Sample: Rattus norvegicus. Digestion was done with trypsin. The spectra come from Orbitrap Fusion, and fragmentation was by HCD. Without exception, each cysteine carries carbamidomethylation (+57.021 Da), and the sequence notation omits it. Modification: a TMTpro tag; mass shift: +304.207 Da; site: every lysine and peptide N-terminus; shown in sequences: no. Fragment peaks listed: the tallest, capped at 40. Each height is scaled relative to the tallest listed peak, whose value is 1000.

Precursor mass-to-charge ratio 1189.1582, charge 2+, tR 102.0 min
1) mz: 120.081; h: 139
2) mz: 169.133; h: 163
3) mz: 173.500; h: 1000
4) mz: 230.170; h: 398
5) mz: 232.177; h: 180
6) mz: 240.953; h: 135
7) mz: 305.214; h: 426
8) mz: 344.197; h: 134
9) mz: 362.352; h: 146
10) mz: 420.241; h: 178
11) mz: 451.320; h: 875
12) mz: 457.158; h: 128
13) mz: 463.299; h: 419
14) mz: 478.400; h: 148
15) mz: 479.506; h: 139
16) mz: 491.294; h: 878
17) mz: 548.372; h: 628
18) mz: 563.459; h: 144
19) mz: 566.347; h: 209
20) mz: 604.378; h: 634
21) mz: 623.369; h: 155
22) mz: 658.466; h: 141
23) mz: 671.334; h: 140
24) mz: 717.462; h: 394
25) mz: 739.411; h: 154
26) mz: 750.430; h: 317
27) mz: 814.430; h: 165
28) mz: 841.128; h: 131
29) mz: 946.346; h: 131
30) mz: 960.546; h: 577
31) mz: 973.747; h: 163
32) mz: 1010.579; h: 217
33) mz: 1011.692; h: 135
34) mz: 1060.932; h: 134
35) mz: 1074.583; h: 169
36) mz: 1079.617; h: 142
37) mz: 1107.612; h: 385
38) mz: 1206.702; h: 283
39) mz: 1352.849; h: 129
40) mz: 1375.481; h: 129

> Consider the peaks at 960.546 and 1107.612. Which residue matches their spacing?
Spacing 147.066 -> phenylalanine (F), residue mass 147.068.

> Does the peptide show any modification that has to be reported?
Yep: oxidation on M12.

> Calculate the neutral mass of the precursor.
2376.302 Da [(m/z − 1.00728) × 2].

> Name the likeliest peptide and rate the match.
WLLNEFPVFITM(ox)DK (prob. 99%)

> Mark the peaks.
120.081 [immonium F], 305.214 [tag ion], 344.197 [int(FPV)], 451.320 [y1], 463.299 [a1], 491.294 [b1], 566.347 [y2], 604.378 [b2], 717.462 [b3], 750.430 [y4-CH4SO], 814.430 [y4], 960.546 [b5], 1010.579 [y6-CH4SO], 1074.583 [y6], 1079.617 [a6], 1107.612 [b6], 1206.702 [y8-CH4SO]